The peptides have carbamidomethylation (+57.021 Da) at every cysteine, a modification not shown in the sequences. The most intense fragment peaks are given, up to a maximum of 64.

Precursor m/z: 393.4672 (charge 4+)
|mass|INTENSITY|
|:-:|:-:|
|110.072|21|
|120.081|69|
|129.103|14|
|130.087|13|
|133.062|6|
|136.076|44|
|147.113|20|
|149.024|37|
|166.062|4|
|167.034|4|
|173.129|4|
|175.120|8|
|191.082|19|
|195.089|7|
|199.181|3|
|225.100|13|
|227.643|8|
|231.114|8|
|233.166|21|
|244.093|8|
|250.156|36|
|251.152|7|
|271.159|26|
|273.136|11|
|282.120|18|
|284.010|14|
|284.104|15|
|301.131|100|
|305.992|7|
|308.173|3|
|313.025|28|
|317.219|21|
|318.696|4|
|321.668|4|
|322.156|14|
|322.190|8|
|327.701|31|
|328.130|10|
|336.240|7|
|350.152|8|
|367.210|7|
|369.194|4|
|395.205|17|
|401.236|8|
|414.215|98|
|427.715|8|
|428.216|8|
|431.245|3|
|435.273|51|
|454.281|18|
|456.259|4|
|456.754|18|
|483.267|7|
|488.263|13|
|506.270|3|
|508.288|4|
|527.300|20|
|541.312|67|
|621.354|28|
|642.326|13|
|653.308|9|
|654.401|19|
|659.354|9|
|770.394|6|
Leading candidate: YHIIDQFLSHGIK, probability 99%
PTMs: none
Molecular formula: C74H111N19O19
Calculated monoisotopic mass: 1569.8304 Da
Mass error: +5.9 ppm
Share of listed intensity explained: 64%
Observed mass: 1569.840 Da
Order taken from the database: Y1-H2, G11-I12
Explained peaks: b2 301.131, b3 414.215, F immonium 120.081, y5 541.312, Y immonium 136.076, y6++ 327.701, y5++ 271.159, y3 317.219, H immonium 110.072, b4 527.300, y1 147.113, y6 654.401, internal SHG 282.120, y8-NH3++ 456.754, y4 454.281, internal LSHG 395.205, y1-H2O 129.103, b5 642.326, y1-NH3 130.087, internal SH 225.100, a2 273.136, y4++ 227.643, internal DQ 244.093, y7++ 401.236, internal HG 195.089, internal HI 251.152, b6 770.394, y8-H2O++ 456.259, y6-H2O++ 318.696, b5++ 321.668, internal HGI 308.173

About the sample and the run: Source organism: Homo sapiens. Proteins were digested with trypsin. The fragments were produced by HCD.